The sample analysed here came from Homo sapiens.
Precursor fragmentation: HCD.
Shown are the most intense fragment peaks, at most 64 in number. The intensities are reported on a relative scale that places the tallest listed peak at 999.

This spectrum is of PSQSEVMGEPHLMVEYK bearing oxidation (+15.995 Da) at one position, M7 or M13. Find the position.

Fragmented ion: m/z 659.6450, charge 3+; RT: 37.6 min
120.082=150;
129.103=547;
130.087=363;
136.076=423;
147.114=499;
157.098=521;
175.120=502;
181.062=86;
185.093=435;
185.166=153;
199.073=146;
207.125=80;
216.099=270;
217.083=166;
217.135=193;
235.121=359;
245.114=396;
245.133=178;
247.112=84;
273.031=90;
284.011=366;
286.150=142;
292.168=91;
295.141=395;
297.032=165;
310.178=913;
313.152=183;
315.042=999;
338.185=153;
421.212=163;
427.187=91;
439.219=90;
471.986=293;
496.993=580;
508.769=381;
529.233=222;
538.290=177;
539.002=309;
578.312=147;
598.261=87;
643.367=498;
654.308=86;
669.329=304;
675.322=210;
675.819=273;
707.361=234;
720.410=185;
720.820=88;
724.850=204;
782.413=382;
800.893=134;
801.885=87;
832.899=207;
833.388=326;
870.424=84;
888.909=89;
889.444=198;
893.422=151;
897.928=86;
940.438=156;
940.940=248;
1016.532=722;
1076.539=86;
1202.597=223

A modification at M7 accounts for y(8)^2 at 508.769, y(6) at 782.413 and y(8) at 1016.532, whereas one at M13 does not. The modified site is M7, giving PSQSEVM(+15.99)GEPHLMVEYK.

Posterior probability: 99%
Peaks accounted for:
| m/z | ion |
|---|---|
| 129.103 | y(1)-H2O |
| 130.087 | y(1)-NH3 |
| 136.076 | immonium Y |
| 147.114 | y(1) |
| 157.098 | a(2) |
| 185.093 | b(2) |
| 199.073 | int SE-H2O |
| 207.125 | int PH-CO |
| 216.099 | int SQ |
| 217.083 | int SE |
| 235.121 | int PH |
| 245.133 | int LM |
| 247.112 | int VM(+15.99) |
| 292.168 | y(2)-H2O |
| 295.141 | b(3)-H2O |
| 310.178 | y(2) |
| 313.152 | b(3) |
| 421.212 | y(3)-H2O |
| 439.219 | y(3) |
| 508.769 | y(8)^2 |
| 529.233 | b(5) |
| 538.290 | y(4) |
| 578.312 | int PHLMV |
| 598.261 | b(11)^2 |
| 669.329 | y(5) |
| 675.322 | y(11)^2 |
| 675.819 | y(11)^2 iso1 |
| 707.361 | int PHLMVE |
| 724.850 | y(12)^2 |
| 782.413 | y(6) |
| 800.893 | y(14)-CH4SO^2 |
| 832.899 | y(14)^2 |
| 940.438 | y(16)^2 |
| 940.940 | y(16)^2 iso1 |
| 1016.532 | y(8) |
| 1202.597 | y(10) |